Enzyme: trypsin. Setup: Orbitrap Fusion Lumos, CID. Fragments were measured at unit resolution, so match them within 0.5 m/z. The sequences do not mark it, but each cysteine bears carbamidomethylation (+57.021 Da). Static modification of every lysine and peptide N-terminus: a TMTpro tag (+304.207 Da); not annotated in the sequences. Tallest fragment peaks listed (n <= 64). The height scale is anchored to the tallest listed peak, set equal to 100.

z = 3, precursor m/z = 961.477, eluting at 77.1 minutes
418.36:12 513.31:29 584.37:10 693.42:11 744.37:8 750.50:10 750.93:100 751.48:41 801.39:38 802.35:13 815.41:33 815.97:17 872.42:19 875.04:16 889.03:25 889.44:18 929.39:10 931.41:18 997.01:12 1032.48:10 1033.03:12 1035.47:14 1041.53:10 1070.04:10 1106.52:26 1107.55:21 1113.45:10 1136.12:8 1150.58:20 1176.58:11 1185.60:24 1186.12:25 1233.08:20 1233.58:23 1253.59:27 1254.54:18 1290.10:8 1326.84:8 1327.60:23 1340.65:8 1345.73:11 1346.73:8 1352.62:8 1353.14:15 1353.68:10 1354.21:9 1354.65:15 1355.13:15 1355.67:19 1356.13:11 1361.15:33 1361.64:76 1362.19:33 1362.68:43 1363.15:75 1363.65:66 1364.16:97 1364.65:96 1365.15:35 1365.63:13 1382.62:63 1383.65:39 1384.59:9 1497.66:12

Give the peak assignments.
| m/z | ion |
|---|---|
| 513.31 | y5+ |
| 584.37 | y6+ +A |
| 744.37 | y7+ +C |
| 801.39 | y8+ +G |
| 872.42 | y9+ +A |
| 1106.52 | y11+ +FS |
| 1253.59 | y12+ +F |
| 1382.62 | y13+ +E |
| 1497.66 | y14+ +D |
| 1233.08 | y19++ |
| 418.36 | b1+ +I |
| 750.93 | b7++ |
| 815.41 | b8++ +E |
| 889.03 | b9++ +F |
| 1041.53 | b12++ +FSA |
| 1070.04 | b13++ +G |
| 1185.60 | b15++ +CA |
| 1355.13 | b19++ |
| 997.01 | b11-H2O++ |
| 1345.73 | b19-H2O++ |
| 693.42 | b6++ or y16+++ |
| 802.35 | y8+ isotope |
| 1107.55 | y11+ isotope |
| 1254.54 | y12+ isotope |
| 1383.65 | y13+ isotope |

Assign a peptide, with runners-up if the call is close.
{"INNCKFDEFFSAGCAPGSPR": "99%"}

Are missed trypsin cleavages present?
1, on the C-terminal side of K5.